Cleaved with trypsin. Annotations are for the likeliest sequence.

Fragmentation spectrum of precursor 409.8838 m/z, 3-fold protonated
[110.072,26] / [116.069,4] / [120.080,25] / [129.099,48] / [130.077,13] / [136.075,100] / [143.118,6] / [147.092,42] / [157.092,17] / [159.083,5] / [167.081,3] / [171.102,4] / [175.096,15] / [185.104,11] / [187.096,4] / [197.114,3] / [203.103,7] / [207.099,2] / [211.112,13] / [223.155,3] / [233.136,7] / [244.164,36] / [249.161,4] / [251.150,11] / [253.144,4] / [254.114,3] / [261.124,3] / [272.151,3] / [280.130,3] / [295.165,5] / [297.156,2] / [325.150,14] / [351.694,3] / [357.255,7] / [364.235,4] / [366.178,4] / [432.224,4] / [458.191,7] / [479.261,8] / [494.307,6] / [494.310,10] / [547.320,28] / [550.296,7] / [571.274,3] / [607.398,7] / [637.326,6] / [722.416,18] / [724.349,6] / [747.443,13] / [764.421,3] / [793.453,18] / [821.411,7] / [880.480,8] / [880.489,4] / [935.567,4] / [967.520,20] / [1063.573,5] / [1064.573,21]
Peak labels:
110.072 → immonium H
136.075 → immonium Y
244.164 → y2
261.124 → b2
357.255 → y3
364.235 → internal-LHL
366.178 → internal-N[+0.9840]LH
458.191 → internal-PSSAN[+0.9840]
479.261 → internal-N[+0.9840]LHL
494.310 → y4
571.274 → internal-PSSAN[+0.9840]L
607.398 → y5
722.416 → y6
793.453 → y7
880.489 → y8
967.520 → y9
1064.573 → y10
Sequence: YPSSAN[+0.9840]LHLPK
How sure: secure, 99%
Modified residues: deamidation on N6; Chemical formula: C56H86N14O17; Monoisotopic mass: 1226.6295 Da; Precursor mass error: +0.0 ppm; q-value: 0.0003; Measured neutral mass: 1226.630 Da; Order not shown by the fragments: P10-K11